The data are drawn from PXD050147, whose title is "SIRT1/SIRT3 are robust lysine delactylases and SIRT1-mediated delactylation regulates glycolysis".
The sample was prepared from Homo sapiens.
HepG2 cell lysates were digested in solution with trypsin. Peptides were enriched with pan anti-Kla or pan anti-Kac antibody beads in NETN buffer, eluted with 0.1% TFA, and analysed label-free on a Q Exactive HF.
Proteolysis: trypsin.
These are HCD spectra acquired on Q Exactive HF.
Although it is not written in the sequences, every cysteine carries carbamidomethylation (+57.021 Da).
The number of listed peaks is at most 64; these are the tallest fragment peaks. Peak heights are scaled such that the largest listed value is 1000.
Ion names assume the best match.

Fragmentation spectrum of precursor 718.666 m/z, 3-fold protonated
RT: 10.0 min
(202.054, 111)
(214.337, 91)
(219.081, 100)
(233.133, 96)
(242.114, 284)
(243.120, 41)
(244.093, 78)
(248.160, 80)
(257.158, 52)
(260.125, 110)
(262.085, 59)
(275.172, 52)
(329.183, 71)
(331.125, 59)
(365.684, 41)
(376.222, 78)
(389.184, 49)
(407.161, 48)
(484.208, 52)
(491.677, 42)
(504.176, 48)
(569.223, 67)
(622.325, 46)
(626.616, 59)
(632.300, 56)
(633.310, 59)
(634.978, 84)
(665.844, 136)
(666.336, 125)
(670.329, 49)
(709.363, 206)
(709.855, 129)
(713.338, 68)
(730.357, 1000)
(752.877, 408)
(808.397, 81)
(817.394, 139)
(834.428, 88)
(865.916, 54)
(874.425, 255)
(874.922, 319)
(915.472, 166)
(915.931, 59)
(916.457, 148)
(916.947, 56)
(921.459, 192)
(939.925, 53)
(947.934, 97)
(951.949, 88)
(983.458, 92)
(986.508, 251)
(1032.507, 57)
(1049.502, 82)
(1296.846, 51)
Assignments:
mz,ion
248.160,y2+ +TK
376.222,y4+ +GA
633.310,y6+ +PC
730.357,y7+ +P
365.684,y7++
915.472,y9+ +GK
986.508,y10+ +A
622.325,y12++ +GK[Lactyl]
665.844,y13++ +S
709.363,y14++ +S
752.877,y15++ +S
817.394,y16++ +E
874.425,y17++ +N
947.934,y18++ +M[Oxidation]
983.458,y19++ +A
260.125,b3+ +STA
407.161,b4+ +M[Oxidation]
713.338,y7-NH3+
808.397,y16-H2O++
865.916,y17-NH3++
242.114,b3-H2O+
504.176,b5-NH3+
219.081,int(AM[Oxidation])
244.093,int(NE)
262.085,int(M[Oxidation]N)
329.183,int(GK[Lactyl]A)
331.125,int(NES)
874.922,y17++ isotope
Call: STAM[Oxidation]NESSSGK[Lactyl]AGKPPCGATK 90%
Mods: oxidation on M4 and lactylation on K11
Calculated monoisotopic mass: 2152.9729 Da
Share of listed intensity explained: 69%
Taxon: Homo sapiens
Observed mass: 2152.976 Da